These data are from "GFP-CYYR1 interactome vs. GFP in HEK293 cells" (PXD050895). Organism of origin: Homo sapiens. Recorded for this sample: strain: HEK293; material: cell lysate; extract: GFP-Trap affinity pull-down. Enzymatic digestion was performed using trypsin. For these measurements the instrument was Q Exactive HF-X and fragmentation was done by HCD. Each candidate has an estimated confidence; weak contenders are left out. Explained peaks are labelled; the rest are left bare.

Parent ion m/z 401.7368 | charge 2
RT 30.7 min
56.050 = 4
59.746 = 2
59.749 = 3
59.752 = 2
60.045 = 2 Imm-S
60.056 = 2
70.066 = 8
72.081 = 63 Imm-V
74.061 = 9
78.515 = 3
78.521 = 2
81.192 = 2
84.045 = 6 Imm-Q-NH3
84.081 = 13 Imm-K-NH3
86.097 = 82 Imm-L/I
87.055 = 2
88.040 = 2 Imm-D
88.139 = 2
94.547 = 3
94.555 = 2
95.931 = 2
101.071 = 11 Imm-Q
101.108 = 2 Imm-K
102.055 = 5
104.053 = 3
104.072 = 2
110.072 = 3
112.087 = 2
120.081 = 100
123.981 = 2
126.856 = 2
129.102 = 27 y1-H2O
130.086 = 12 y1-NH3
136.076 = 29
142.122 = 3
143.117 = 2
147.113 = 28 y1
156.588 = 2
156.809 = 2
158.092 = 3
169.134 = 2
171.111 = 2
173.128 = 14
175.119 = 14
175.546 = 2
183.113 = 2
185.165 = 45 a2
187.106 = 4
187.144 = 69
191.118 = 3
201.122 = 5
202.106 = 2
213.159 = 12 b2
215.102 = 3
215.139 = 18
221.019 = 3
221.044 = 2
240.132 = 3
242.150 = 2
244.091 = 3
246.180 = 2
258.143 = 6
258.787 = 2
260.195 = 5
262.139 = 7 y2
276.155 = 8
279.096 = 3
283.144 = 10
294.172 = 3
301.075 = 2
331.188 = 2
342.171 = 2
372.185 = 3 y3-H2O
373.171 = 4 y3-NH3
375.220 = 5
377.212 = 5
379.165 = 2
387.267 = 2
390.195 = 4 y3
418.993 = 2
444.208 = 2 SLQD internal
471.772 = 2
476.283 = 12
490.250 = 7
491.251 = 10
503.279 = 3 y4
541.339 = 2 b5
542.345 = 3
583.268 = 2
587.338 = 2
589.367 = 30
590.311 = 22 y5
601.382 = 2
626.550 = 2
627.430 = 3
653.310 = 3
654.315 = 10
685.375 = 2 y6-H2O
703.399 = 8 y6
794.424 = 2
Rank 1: VLSLQDK, almost certain, 99%
Modifications: none
Elemental formula: C35H63N9O12
Theoretical neutral mass: 801.4596 Da
Intensity explained: 42%
Bonds covered: 6 of 6
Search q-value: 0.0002